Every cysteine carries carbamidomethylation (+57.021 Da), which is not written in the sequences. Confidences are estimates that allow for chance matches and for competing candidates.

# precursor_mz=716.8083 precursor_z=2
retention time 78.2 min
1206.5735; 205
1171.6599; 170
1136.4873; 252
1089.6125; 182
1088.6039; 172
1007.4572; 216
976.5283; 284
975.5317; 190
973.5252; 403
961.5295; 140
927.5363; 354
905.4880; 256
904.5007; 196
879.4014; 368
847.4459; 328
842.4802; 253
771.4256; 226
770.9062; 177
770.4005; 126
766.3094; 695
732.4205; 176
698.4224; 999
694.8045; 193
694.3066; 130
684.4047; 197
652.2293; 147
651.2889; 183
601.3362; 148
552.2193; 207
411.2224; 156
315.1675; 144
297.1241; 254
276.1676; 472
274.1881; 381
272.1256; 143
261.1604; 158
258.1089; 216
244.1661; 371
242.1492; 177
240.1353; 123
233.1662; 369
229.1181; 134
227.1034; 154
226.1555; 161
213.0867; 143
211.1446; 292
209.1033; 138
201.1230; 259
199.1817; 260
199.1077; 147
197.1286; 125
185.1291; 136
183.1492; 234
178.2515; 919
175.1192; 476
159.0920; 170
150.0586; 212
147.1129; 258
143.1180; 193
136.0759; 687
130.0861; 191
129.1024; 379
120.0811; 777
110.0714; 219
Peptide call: HADNNVDIQEFM 0.99
Mass error: -4.8 ppm | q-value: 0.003 | Termini: one end was not made by the enzyme
Annotation: {"110.07": "imm(H)", "120.08": "imm(F)", "150.06": "y1", "209.10": "b2", "297.12": "y2", "552.22": "b5", "651.29": "b6", "766.31": "b7", "879.40": "b8", "1007.46": "b9", "1136.49": "b10"}

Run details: Origin (species): Moorella thermoacetica ATCC 39073. Recorded for this sample: strain: ATCC 39073. The proteins underwent trypsin digestion. The mass spectrometer used was Orbitrap Fusion Lumos, with HCD as the fragmentation method.